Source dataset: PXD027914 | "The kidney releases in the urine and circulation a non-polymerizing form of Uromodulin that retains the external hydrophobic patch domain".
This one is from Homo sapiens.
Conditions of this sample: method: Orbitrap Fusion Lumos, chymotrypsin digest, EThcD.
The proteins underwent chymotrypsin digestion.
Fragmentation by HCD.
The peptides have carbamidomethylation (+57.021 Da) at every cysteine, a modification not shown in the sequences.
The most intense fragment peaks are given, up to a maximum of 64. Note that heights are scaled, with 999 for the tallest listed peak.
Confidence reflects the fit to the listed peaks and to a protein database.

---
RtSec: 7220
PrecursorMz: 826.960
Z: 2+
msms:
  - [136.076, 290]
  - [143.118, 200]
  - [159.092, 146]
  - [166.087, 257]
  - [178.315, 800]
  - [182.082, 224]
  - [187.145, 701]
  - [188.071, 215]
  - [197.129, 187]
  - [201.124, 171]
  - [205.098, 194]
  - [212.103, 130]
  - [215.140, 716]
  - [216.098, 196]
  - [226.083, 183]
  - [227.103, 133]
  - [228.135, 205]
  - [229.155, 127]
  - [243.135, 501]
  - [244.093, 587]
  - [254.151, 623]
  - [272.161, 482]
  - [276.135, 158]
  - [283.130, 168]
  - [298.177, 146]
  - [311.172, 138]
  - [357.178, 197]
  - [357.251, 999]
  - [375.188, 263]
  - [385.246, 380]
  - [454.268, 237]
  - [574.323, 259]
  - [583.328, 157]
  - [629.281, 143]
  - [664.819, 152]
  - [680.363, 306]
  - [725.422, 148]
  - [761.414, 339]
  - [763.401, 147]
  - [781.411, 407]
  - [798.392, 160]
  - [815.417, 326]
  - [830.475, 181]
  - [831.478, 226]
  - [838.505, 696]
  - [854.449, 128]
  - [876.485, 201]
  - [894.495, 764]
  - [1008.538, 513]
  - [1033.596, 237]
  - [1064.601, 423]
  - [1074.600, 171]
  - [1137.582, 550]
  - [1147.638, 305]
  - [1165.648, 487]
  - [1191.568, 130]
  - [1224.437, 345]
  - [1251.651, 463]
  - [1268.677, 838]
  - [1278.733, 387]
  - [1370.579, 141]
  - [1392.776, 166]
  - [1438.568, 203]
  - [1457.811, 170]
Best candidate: LTGIPKDLPETLNEL
Probability: 0.99
PTMs: none
Elemental formula: C74H125N17O25
Calculated mass: 1651.9033 Da
Matched intensity: 60%
Backbone bonds with an ion: 10 of 14
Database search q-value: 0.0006
From protein: Biglycan (BGN, P21810)
Ion assignments: 187.15 = a2, 197.13 = b2-H2O, 215.14 = b2, 216.10 = internal-NE-CO, 226.08 = internal-NE-H2O, 227.10 = internal-PE, 228.14 = internal-LN, 243.14 = y2-H2O, 244.09 = internal-NE, 254.15 = b3-H2O, 272.16 = b3, 357.18 = y3-H2O, 357.25 = a4, 375.19 = y3, 385.25 = b4, 454.27 = internal-IPKD, 574.32 = b11-H2O^2, 583.33 = b11^2, 680.36 = internal-PKDLPE, 725.42 = b7, 761.41 = b14^2, 798.39 = y7-NH3, 815.42 = y7, 838.51 = b8, 1064.60 = b10, 1147.64 = b11-H2O, 1165.65 = b11, 1251.65 = y11-NH3, 1268.68 = y11, 1278.73 = b12, 1392.78 = b13